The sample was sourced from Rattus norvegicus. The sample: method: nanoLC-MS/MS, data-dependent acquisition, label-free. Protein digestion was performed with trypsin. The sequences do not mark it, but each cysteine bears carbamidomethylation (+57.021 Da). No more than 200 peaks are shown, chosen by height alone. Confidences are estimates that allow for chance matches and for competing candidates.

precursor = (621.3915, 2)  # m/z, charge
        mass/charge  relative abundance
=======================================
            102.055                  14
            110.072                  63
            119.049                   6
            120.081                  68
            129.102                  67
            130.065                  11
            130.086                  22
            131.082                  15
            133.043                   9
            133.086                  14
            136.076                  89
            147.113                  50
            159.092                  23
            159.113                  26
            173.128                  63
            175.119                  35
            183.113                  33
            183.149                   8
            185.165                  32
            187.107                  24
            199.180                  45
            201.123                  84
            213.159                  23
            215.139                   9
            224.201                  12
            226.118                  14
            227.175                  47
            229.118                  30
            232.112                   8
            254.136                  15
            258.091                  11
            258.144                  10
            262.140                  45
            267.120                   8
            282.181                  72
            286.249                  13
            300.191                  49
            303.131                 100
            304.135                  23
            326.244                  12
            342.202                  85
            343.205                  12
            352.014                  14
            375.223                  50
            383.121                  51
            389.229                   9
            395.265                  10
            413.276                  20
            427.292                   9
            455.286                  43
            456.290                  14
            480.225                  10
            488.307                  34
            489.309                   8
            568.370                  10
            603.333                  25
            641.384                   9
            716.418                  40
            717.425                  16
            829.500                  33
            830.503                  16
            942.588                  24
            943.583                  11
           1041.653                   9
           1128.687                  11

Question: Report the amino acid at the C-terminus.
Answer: K, that is, lysine.

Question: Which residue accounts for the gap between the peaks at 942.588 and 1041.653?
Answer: The residue matching the gap of 99.065 is valine (V), residue mass 99.068.

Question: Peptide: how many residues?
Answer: Length: 11 residues.

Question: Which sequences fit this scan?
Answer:
1. ISVLILDILDK 99%

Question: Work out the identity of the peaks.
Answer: [(147.113, "y1"), (262.140, "y2"), (375.223, "y3"), (488.307, "y4"), (603.333, "y5"), (716.418, "y6"), (829.500, "y7"), (942.588, "y8"), (1041.653, "y9"), (1128.687, "y10"), (201.123, "b2"), (300.191, "b3"), (413.276, "b4"), (129.102, "y1-H2O"), (130.086, "y1-NH3"), (183.113, "b2-H2O"), (282.181, "b3-H2O"), (395.265, "b4-H2O"), (173.128, "a2"), (326.244, "VLI internal"), (342.202, "ILD internal"), (455.286, "LILD internal"), (343.205, "ILD internal M+1"), (456.290, "LILD internal M+1"), (489.309, "y4 M+1"), (717.425, "y6 M+1"), (830.503, "y7 M+1"), (943.583, "y8 M+1")]

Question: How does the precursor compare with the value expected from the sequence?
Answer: m/z (calc) = 621.3894; error = +3.4 ppm.

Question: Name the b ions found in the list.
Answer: b2, b3 and b4.

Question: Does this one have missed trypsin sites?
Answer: Zero.